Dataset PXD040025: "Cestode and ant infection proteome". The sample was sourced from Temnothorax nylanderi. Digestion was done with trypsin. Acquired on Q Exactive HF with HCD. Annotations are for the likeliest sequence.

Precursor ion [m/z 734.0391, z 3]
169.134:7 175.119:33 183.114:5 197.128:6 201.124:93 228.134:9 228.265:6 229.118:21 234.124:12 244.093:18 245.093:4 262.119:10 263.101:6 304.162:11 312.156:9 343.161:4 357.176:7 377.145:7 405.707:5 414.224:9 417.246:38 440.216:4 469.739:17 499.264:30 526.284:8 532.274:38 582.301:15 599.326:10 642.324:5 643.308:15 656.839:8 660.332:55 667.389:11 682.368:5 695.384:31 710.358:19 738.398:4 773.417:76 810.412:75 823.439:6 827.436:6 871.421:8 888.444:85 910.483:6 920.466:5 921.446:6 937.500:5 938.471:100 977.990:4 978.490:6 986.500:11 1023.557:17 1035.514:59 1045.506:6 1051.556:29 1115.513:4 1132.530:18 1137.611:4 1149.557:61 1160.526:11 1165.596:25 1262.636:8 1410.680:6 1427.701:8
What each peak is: 175.12 = y1, 304.16 = y2, 417.25 = y3, 532.27 = y4, 660.33 = y5, 773.42 = y6, 888.44 = y7, 1035.51 = y8, 1149.56 = y9, 1262.64 = y10, 986.50 = y16^2, 229.12 = b2, 343.16 = b3, 499.26 = b4, 695.38 = b6, 810.41 = b7, 405.71 = b7^2, 938.47 = b8, 469.74 = b8^2, 1051.56 = b9, 526.28 = b9^2, 1165.60 = b10, 656.84 = b11^2, 1427.70 = b12, 642.32 = y5-18, 643.31 = y5-17, 871.42 = y7-17, 1132.53 = y9-17, 977.99 = y16-17^2, 920.47 = b8-18, 921.45 = b8-17, 1410.68 = b12-17, 201.12 = a2, 667.39 = a6, 1023.56 = a9, 1137.61 = a10, 169.13 = internal-PV-28, 197.13 = internal-PV, 228.13 = internal-IN, 234.12 = internal-NF-28, 244.09 = internal-DQ, 262.12 = internal-NF, 263.10 = internal-FD, 312.16 = internal-PVD, 357.18 = internal-DQL, 377.15 = internal-NFD, 440.22 = internal-PVDQ, 978.49 = y16-17^2 iso1
Candidate: DINRPVDQLNFDLQDLER, 0.99
Modifications: none
Explained intensity: 90%
Bond coverage: 15 of 17
Neutral mass: 2199.095 Da